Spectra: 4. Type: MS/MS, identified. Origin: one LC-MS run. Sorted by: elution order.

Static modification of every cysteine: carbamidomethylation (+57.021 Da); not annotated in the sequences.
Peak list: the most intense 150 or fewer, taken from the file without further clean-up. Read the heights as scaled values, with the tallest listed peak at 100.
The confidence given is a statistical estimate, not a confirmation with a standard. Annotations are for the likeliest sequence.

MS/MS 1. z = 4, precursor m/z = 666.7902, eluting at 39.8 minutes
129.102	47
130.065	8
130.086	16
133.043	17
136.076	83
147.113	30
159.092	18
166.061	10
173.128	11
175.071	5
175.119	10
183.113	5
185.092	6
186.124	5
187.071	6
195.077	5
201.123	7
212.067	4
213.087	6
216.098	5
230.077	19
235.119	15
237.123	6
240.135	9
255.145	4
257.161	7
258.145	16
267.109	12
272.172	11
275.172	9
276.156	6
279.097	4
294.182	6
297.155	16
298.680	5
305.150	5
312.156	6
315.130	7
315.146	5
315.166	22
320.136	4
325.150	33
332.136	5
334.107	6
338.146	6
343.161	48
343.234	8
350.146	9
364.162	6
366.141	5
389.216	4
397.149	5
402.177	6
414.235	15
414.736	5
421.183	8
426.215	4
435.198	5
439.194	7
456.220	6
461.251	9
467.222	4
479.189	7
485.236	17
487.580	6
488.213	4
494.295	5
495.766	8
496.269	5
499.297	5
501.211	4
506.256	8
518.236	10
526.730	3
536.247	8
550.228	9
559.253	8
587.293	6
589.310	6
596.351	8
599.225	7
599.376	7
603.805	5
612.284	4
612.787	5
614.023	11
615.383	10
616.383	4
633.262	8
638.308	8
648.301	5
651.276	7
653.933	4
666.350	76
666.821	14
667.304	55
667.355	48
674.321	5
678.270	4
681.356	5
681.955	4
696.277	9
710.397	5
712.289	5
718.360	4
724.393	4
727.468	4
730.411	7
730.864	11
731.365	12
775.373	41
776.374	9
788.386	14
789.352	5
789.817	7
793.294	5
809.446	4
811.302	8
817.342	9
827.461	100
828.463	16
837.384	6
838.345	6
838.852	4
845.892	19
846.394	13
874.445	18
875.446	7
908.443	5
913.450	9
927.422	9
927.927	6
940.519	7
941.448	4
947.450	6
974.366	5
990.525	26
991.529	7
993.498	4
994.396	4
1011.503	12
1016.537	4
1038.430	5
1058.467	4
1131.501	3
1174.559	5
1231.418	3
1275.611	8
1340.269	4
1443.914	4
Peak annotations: 147.11 y1+ +K, 275.17 y2+ +Q, 461.25 y3+ +W, 589.31 y4+ +Q, 718.36 y5+ +E, 775.37 y6+ +G, 874.45 y7+ +V, 1011.50 y8+ +H, 506.26 y8++, 1174.56 y9+ +Y, 1275.61 y10+ +T, 638.31 y10++, 730.86 y12++ +GK, 487.58 y12+++, 788.39 y13++ +D, 845.89 y14++ +D, 927.42 y15++ +Y, 213.09 b2+ +DP, 350.15 b3+ +H, 479.19 b4+ +E, 550.23 b5+ +A, 651.28 b6+ +T, 811.30 b7+ +C, 974.37 b8+ +Y, 1038.43 b18++, 129.10 y1-H2O+, 130.09 y1-NH3+, 257.16 y2-H2O+, 258.15 y2-NH3+, 993.50 y8-H2O+, 837.38 y14-NH3++, 195.08 b2-H2O+, 332.14 b3-H2O+, 633.26 b6-H2O+, 793.29 b7-H2O+, 397.15 b7-H2O++, 185.09 a2+, 315.13 int(GEQ), 320.14 int(HEA-H2O), 338.15 int(HEA), 364.16 int(PHE), 402.18 int(TYH), 435.20 int(PHEA), 439.19 int(HEAT), 501.21 int(GEQW), 536.25 int(PHEAT), 696.28 int(PHEATC), 133.04 immonium C(cam), 136.08 immonium Y, 159.09 immonium W, 731.37 y12++ isotope, 776.37 y6+ isotope, 846.39 y14++ isotope, 875.45 y7+ isotope, 927.93 y15++ isotope
Candidate: DPHEATCYDDGKTYHVGEQWQK
Match probability: 0.99
Other contenders: n/a

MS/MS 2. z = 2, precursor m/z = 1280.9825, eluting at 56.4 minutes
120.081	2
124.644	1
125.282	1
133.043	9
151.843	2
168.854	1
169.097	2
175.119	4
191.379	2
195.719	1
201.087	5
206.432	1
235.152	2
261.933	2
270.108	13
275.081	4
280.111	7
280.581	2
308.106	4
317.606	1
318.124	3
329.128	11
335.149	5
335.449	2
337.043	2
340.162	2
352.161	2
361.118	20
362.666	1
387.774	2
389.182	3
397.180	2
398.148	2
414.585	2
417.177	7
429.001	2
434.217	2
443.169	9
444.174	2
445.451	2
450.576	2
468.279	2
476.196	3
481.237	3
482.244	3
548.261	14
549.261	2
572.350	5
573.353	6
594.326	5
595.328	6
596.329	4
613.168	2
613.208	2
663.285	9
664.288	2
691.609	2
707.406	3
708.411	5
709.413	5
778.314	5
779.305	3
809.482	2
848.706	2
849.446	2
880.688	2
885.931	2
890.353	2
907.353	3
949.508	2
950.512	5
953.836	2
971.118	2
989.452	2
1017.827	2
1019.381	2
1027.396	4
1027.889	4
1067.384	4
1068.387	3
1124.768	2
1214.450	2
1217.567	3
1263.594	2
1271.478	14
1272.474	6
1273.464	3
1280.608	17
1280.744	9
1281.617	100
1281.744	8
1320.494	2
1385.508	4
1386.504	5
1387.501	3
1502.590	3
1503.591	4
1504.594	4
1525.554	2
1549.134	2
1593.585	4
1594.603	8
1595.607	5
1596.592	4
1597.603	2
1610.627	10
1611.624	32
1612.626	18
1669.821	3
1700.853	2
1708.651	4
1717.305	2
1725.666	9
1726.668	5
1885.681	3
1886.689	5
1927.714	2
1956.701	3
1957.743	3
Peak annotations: 175.12 y1+ +R, 335.15 y2+ +C, 434.22 y3+ +V, 548.26 y4+ +N, 663.29 y5+ +D, 778.31 y6+ +D, 907.35 y7+ +E, 1067.38 y8+ +C, 1214.45 y9+ +F, 1271.48 y10+ +G, 1386.50 y11+ +N(deam), 1611.62 y13+ +PQ, 1725.67 y14+ +N, 1885.68 y15+ +C, 1027.40 y17++ +PA, 201.09 b2+ +AE, 361.12 b3+ +C, 318.12 y2-NH3+, 1593.59 y13-H2O+, 1594.60 y13-NH3+, 1708.65 y14-NH3+, 169.10 int(PA), 275.08 int(CN), 280.11 int(CF-CO), 308.11 int(CF), 329.13 int(PAC), 340.16 int(NPQ), 443.17 int(PACN), 444.17 int(DDNV), 476.20 int(CFPA), 120.08 immonium F, 133.04 immonium C(cam), 549.26 y4+ isotope, 664.29 y5+ isotope, 1027.89 y17++ isotope, 1068.39 y8+ isotope, 1272.47 y10+ isotope, 1387.50 y11+ isotope, 1595.61 y13-NH3+ isotope, 1612.63 y13+ isotope, 1726.67 y14+ isotope, 1886.69 y15+ isotope
Candidate: AECFPACNPQN(deam)GFCEDDNVCR
Match probability: 0.95
Other contenders: n/a

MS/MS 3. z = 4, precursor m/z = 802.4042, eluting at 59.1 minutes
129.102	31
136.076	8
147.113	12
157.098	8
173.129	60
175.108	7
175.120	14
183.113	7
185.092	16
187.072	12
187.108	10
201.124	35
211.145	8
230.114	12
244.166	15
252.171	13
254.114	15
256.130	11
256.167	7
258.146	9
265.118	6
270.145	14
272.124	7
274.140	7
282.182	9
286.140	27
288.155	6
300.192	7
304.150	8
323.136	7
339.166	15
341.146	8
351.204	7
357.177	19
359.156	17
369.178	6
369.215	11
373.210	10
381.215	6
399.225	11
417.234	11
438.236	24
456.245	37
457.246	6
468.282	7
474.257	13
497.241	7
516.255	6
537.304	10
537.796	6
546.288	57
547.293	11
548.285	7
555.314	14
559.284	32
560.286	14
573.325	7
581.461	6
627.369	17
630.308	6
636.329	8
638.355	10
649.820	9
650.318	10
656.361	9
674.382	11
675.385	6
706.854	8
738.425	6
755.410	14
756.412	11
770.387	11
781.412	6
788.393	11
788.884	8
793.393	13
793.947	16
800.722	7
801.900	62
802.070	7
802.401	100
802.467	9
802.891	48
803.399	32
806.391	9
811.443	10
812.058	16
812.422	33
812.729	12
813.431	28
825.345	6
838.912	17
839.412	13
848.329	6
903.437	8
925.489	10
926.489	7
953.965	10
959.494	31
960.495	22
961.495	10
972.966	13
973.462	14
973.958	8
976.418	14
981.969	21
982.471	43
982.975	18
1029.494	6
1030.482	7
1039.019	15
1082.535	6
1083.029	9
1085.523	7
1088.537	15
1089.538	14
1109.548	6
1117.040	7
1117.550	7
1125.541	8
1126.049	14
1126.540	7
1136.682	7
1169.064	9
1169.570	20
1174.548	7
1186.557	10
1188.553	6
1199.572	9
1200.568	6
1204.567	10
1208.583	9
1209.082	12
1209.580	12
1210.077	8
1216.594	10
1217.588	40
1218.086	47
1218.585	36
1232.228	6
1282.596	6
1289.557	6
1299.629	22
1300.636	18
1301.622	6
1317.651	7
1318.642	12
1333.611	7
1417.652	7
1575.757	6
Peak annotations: 147.11 y1+ +K, 546.29 y5+, 811.44 y7+ +HK, 925.49 y8+ +N, 1299.63 y11+ +CN(deam)V, 650.32 y11++, 706.85 y12++ +I, 1575.76 y13+ +Y, 788.39 y13++, 838.91 y14++ +T, 981.97 y17++ +GTQ, 1125.54 y20++ +SSL, 1169.06 y21++ +S, 1217.59 y22++ +P, 812.06 y22+++, 1317.65 y24++ +TV, 201.12 b2+ +SL, 288.16 b3+ +S, 474.26 b5+ +SV, 573.33 b6+ +V, 674.38 b7+ +T, 129.10 y1-H2O+, 1282.60 y11-NH3+, 972.97 y17-H2O++, 1117.04 y20-NH3++, 1208.58 y22-H2O++, 183.11 b2-H2O+, 270.15 b3-H2O+, 357.18 b4-H2O+, 456.25 b5-H2O+, 555.31 b6-H2O+, 656.36 b7-H2O+, 173.13 a2+, 254.11 int(PSS-H2O), 256.13 int(SSV-H2O), 258.15 int(SLG), 272.12 int(PSS), 274.14 int(SSV), 282.18 int(VVT-H2O), 300.19 int(VVT), 359.16 int(PSSS), 373.21 int(SSVV), 136.08 immonium Y, 457.25 b5-H2O+ isotope, 547.29 y5+ isotope, 675.39 b7+ isotope, 839.41 y14++ isotope, 926.49 y8+ isotope, 973.46 y17-H2O++ isotope, 973.96 y17-H2O++ 2nd isotope, 982.47 y17++ isotope, 982.98 y17++ 2nd isotope, 1117.55 y20-NH3++ isotope, 1126.05 y20++ isotope, 1169.57 y21++ isotope, 1209.08 y22-H2O++ isotope, 1209.58 y22-H2O++ 2nd isotope, 1210.08 y22-H2O++ 3rd isotope, 1218.09 y22++ isotope, 1218.59 y22++ 2nd isotope, 1300.64 y11+ isotope
Candidate: SLSSVVTVPSSSLGTQTYICN(deam)VNHKPSNTK
Match probability: 0.90
Other contenders: SLSSVVTVPSSSLGTQTYICNVN(deam)HKPSNTK (0.05)

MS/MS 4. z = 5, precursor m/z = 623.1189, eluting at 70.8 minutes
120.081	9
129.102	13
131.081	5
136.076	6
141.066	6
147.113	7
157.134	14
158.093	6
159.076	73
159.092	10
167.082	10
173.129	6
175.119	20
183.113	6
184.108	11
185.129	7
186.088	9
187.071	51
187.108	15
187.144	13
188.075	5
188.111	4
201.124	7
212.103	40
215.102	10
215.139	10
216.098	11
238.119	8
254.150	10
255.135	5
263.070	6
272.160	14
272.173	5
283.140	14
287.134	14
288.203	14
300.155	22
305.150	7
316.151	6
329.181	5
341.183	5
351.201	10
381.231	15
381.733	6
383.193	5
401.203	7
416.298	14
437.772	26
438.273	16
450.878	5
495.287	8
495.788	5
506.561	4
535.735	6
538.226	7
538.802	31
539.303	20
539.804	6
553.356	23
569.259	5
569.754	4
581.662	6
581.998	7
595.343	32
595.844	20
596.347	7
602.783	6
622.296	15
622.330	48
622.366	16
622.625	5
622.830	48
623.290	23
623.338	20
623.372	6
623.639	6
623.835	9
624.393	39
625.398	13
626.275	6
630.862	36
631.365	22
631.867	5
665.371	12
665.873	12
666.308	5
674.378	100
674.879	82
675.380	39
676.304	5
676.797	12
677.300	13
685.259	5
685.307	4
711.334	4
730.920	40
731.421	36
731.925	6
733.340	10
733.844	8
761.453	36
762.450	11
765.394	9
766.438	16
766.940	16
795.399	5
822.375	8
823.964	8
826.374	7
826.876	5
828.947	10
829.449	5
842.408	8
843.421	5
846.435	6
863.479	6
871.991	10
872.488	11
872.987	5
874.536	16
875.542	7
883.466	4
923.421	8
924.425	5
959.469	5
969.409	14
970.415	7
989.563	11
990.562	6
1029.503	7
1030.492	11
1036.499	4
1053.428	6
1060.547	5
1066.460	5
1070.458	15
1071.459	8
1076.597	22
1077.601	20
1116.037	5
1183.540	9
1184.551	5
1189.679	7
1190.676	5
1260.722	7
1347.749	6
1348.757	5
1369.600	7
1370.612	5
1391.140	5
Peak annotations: 175.12 y1+ +R, 288.20 y2+ +L, 416.30 y3+ +K, 553.36 y4+ +H, 761.45 y6+ +HA, 381.23 y6++, 874.54 y7+ +L, 437.77 y7++, 989.56 y8+ +D, 495.29 y8++, 1076.60 y9+ +S, 538.80 y9++, 1189.68 y10+ +L, 595.34 y10++, 1260.72 y11+ +A, 630.86 y11++, 1347.75 y12+ +S, 674.38 y12++, 730.92 y13++ +L, 766.44 y14++ +A, 871.99 y16++ +PN, 581.66 y16+++, 187.07 b2+ +DA, 300.16 b3+ +L, 401.20 b4+ +T, 1369.60 b13+, 685.31 b13++, 826.37 b16++ +PNA, 158.09 y1-NH3+, 665.37 y12-H2O++, 863.48 y16-NH3++, 383.19 b4-H2O+, 569.26 b6-NH3+, 602.78 b12-H2O++, 676.30 b13-H2O++, 676.80 b13-NH3++, 159.08 a2+, 272.16 a3+, 157.13 int(AL-CO), 173.13 int(LS-CO), 183.11 int(LS-H2O), 184.11 int(PN-CO), 185.13 int(AL), 186.09 int(NA), 187.11 int(VD-CO), 187.14 int(LT-CO), 201.12 int(LS), 212.10 int(PN), 215.10 int(VD), 215.14 int(LT), 216.10 int(TN), 263.07 int(DM(ox)), 283.14 int(PNA), 287.13 int(TNA), 316.15 int(LSD), 329.18 int(LTN), 188.08 b2+ isotope, 188.11 int(VD-CO) isotope, 381.73 y6++ isotope, 438.27 y7++ isotope, 495.79 y8++ isotope, 539.30 y9++ isotope, 539.80 y9++ 2nd isotope, 582.00 y16+++ isotope, 595.84 y10++ isotope, 596.35 y10++ 2nd isotope, 631.37 y11++ isotope, 631.87 y11++ 2nd isotope, 665.87 y12-H2O++ isotope, 674.88 y12++ isotope, 675.38 y12++ 2nd isotope, 677.30 b13-NH3++ isotope, 731.42 y13++ isotope, 731.93 y13++ 2nd isotope, 762.45 y6+ isotope, 766.94 y14++ isotope, 826.88 b16++ isotope, 872.49 y16++ isotope, 872.99 y16++ 2nd isotope, 875.54 y7+ isotope, 990.56 y8+ isotope, 1077.60 y9+ isotope, 1190.68 y10+ isotope, 1348.76 y12+ isotope, 1370.61 b13+ isotope
Candidate: DALTNAVAHVDDM(ox)PNALSALSDLHAHKLR
Match probability: 0.99
Other contenders: n/a

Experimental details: Species of origin: Homo sapiens. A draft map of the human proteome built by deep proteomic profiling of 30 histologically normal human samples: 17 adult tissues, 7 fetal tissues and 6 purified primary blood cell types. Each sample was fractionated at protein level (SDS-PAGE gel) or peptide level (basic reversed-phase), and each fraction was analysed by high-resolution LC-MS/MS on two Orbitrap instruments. Experimental condition: clinical group: histologically normal; time: fetal; material: gut; extract: basic reversed-phase peptide fractionation; method: basic reversed-phase fractionation, LTQ Orbitrap Elite; fraction: 18. Fragmentation type: HCD.